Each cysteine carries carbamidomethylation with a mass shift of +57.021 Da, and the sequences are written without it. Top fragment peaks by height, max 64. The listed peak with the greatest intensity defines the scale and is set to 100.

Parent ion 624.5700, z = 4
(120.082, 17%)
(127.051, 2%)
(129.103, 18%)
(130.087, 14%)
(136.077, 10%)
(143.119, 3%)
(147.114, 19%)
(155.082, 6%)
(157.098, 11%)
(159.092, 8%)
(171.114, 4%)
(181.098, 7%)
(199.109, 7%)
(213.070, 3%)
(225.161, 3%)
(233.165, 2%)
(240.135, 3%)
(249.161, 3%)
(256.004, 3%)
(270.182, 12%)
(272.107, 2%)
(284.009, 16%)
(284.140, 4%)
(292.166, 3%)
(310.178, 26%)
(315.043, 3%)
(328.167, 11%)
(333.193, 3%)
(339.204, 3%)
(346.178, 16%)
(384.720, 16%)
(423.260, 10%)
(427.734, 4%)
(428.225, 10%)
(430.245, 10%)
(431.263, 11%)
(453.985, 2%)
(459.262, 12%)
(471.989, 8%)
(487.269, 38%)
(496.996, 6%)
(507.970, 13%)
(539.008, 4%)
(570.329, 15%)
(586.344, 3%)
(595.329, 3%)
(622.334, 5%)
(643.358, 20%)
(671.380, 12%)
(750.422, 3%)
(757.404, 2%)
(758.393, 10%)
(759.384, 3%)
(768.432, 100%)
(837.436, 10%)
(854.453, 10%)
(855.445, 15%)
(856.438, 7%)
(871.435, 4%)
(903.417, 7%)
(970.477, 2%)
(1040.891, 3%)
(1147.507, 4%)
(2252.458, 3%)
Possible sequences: {"LRNNYAPPRGDLCNPNGVGPWK": "90%"}
Modified residues: only the fixed ones; Formula: C109H167N35O31S; Explained intensity: 27%; Bond coverage: 8 of 21; Protein: Phenylethanolamine N-methyltransferase (PNMT, P11086); Protein positions: 36-57; Neutral mass: 2494.251 Da; Order not shown by the fragments: L1-N14
Assigned peaks: 129.103 y1-18, 130.087 y1-17, 136.077 imm Y, 147.114 y1, 159.092 imm W, 333.193 y2, 427.734 y8^2, 430.245 y3, 487.269 y4, 586.344 y5, 643.358 y6, 757.404 y7, 837.436 y8-17, 854.453 y8

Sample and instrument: The sample analysed here came from Homo sapiens. The technique used to fragment the peptides was HCD.